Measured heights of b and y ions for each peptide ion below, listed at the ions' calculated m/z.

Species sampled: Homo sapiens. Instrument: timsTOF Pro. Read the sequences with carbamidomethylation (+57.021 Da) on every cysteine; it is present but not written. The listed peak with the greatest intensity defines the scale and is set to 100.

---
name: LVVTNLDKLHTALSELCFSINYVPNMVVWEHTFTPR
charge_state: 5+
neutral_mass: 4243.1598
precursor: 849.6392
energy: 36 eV
masses: [527.319,537.262,621.336,640.403,653.380,701.850,709.922,758.394,807.398,856.932,874.501,887.437,995.486,1028.051,1073.516,1128.109,1172.585,1185.130,1234.715,1266.662,1305.753,1613.789]
heights: [31,61,39,22,46,37,70,45,48,42,36,39,100,40,49,11,29,42,88,48,11,29]
annotation: ["b5","y8²⁺","y5","b6","b12²⁺","y11²⁺","b13²⁺","y6","y13²⁺","y14²⁺","b16²⁺","y7","y16²⁺","b18²⁺","y8","b20²⁺","y9","b21²⁺","b11","b22²⁺","b12","y13"]

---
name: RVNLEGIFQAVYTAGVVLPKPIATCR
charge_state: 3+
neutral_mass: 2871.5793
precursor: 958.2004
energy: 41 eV
masses: [465.264,507.234,529.293,564.812,577.839,614.346,655.884,691.403,695.878,717.371,746.401,810.431,845.466,859.965,942.519,966.041,1055.603,1128.616,1154.671,1227.684,1253.740,1390.748,1482.846,1491.795,1562.833]
heights: [58,32,69,86,100,55,41,62,46,56,30,89,90,48,69,20,13,28,14,14,39,28,28,52,14]
annotation: ["b8²⁺","y4","b9²⁺","b10²⁺","y10²⁺","b11²⁺","y12²⁺","y13²⁺","b12²⁺","y6","b13²⁺","b15²⁺","y7","b16²⁺","y8","b18²⁺","y9","b10","y10","b11","y11","b12","y14","b13","b14"]

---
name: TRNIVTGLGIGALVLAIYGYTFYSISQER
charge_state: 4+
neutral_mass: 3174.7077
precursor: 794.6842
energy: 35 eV
masses: [243.145,292.679,485.283,584.352,1229.181,1296.689,1346.223,1537.837]
heights: [58,100,98,63,8,42,45,19]
annotation: ["b4²⁺","b5²⁺","b4","b5","b23²⁺","y24²⁺","y25²⁺","y28²⁺"]

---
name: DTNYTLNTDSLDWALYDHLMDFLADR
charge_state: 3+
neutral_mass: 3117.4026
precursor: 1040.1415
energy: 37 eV
masses: [331.125,494.188,595.236,621.336,708.320,754.864,822.363,923.411,940.935,1098.507,1149.031,1206.052,1262.594,1313.118,1394.650,1395.636,1451.671,1508.720]
heights: [100,91,88,51,16,29,13,52,82,56,58,74,61,56,66,68,39,69]
annotation: ["b3","b4","b5","y5","b6","y12²⁺","b7","b8","y15²⁺","y18²⁺","y19²⁺","y20²⁺","y21²⁺","y22²⁺","y23²⁺","y11","y24²⁺","y12"]

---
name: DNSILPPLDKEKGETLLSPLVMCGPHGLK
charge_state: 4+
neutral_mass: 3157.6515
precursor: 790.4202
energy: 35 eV
masses: [230.077,304.679,317.109,317.218,430.193,499.749,543.277,551.330,556.291,604.818,608.352,648.334,704.876,737.383,761.418,768.382,811.941,850.467,899.423,904.974,932.507,965.494,976.023,998.491,1111.575,1208.628,1222.631,1260.172,1295.660,1308.698,1408.744]
heights: [100,77,14,34,98,20,71,51,43,58,41,67,65,51,62,37,35,40,53,60,59,12,89,44,11,51,27,62,10,72,44]
annotation: ["b2","y6²⁺","b3","y3","b4","y9²⁺","b5","y5","y10²⁺","y11²⁺","y6","y12²⁺","y13²⁺","b7","y14²⁺","y7","y15²⁺","b8","y8","y17²⁺","b17²⁺","b9","b18²⁺","y9","y10","y11","b11","y23²⁺","y12","y24²⁺","y13"]

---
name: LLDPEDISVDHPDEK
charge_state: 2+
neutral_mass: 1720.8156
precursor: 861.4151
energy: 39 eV
masses: [276.155,342.202,391.182,439.255,488.235,568.298,625.294,683.325,740.321,796.409,839.389,883.441,926.421,982.509,1039.505,1154.532,1234.595,1283.575,1380.628,1446.675,1495.655]
heights: [41,65,83,35,100,35,50,22,20,34,52,28,65,9,49,8,40,10,27,8,30]
annotation: ["y2","b3","y3","b4","y4","b5","y5","b6","y6","b7","y7","b8","y8","b9","y9","y10","b11","y11","y12","b13","y13"]

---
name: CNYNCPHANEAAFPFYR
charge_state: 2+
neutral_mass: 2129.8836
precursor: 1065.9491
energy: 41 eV
masses: [438.144,582.303,729.372,800.409,871.446,1017.367,1114.532,1185.569,1260.452,1402.526,1419.680]
heights: [38,87,64,64,36,100,57,79,15,16,51]
annotation: ["b3","y4","y5","y6","y7","b8","y9","y10","b10","b12","y12"]

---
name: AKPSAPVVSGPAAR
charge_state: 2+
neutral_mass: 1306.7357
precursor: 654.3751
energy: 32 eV
masses: [384.224,455.261,471.267,552.314,558.299,651.382,657.368,750.451,756.436,837.483,853.489,924.526,1011.558,1108.611]
heights: [40,58,47,22,23,42,33,10,56,50,100,20,44,9]
annotation: ["b4","b5","y5","b6","y6","b7","y7","b8","y8","b9","y9","y10","y11","y12"]

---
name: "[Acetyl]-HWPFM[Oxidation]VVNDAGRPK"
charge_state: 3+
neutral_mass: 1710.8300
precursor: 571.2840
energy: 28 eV
masses: [322.180,428.735,457.288,528.325,643.352,757.395,856.381,856.464]
heights: [14,95,74,100,83,56,15,32]
annotation: ["y6²⁺","y8²⁺","y4","y5","y6","y7","b6","y8"]

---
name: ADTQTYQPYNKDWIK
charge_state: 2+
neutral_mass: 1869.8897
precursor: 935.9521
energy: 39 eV
masses: [260.197,416.178,446.276,517.225,561.303,680.289,689.398,803.441,808.347,1063.557,1191.616,1354.679,1425.628,1455.727]
heights: [100,81,73,22,26,51,53,49,58,56,36,12,15,12]
annotation: ["y2","b4","y3","b5","y4","b6","y5","y6","b7","y8","y9","y10","b12","y11"]